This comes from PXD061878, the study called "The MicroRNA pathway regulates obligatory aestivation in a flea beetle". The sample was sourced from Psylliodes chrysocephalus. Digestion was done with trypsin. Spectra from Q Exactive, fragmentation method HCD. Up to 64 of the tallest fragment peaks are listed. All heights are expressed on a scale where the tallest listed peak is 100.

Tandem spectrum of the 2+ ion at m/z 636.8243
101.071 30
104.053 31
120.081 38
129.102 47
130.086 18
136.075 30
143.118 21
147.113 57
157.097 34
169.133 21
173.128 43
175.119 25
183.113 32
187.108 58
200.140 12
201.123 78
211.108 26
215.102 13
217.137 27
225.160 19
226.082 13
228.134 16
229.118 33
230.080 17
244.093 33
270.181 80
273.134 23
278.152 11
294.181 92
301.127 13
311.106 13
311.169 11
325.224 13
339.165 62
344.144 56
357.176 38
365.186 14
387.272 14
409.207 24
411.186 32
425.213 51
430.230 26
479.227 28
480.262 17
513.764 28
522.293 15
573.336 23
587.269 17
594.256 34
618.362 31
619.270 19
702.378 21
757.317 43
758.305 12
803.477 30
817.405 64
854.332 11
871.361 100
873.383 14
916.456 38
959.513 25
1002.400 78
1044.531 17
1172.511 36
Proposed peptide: EVQVDEADIVR
Probability: 99%
Mods: none
Mass error: -1.3 ppm
Source protein: Ku domain-containing protein (PSYICH_LOCUS2976, A0A9P0G8Q2)
Residues: 267-277
Species: Psylliodes chrysocephalus
Measured neutral mass: 1271.634 Da
Residues whose order the peaks leave open: E1-V2, A7-D8, I9-V10
Ion assignments:
101.07  imm. Q
175.12  y1
201.12  a2
211.11  b2-H2O
229.12  b2
339.17  b3-H2O
344.14  internal VDE
357.18  b3
387.27  y3
409.21  y7++
513.76  y9-H2O++
573.34  y5
702.38  y6
817.41  y7
1044.53  y9
Further peaks fit a co-eluting peptide: VGLMNYDNSMK, charge 2, m/z 636.29; its peaks: y1 147.11, b2 157.10, b3 270.18, y2 278.15, y3 365.19, y4 479.23, y5 594.26, y6 757.32, y7 871.36, y8 1002.40, y10 1172.51